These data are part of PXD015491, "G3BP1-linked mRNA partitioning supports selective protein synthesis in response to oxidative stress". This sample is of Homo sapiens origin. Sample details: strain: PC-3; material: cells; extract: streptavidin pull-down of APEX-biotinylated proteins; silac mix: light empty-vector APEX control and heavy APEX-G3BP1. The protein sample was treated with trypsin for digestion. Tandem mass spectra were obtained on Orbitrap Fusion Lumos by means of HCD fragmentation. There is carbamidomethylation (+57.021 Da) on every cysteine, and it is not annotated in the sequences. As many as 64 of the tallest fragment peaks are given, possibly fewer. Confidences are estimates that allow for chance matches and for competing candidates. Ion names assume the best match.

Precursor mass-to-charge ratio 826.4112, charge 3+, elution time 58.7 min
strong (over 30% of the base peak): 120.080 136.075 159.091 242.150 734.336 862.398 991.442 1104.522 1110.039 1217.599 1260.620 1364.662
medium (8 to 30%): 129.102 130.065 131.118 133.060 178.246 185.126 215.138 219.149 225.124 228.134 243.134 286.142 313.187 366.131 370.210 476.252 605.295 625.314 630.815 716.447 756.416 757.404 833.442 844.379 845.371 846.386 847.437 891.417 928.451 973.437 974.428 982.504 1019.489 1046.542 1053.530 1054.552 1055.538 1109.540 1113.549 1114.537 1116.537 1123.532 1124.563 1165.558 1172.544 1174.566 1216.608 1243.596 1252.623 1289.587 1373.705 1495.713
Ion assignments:
y1+	185.13
y2+	313.19
y3+	476.25
y4+	605.30
y5+	734.34
y6+	862.40
y7+	991.44
y8+	1104.52
y9+	1217.60
y10+	1364.66
y11+	1495.71
b2+	242.15
b3+	370.21
b8+	982.50
b9+	1113.55
b10+	1260.62
b10++	630.82
b11+	1373.71
y6-H2O+	844.38
y6-NH3+	845.37
y7-H2O+	973.44
y7-NH3+	974.43
y17-H2O++	1109.54
y17-NH3++	1110.04
b2-NH3+	225.12
b10-NH3+	1243.60
b15-NH3++	928.45
internal LE-CO	215.14
internal LE	243.13
immonium F	120.08
immonium Y	136.08
Assignment: LQQLFNHTMFILEQEEYQR[+10.0083] (prob. 0.99)
PTMs: a heavy SILAC label on R19
Cleavages seen: 13 of 18
Stretches of unproven order: L1-Q2, L4-T8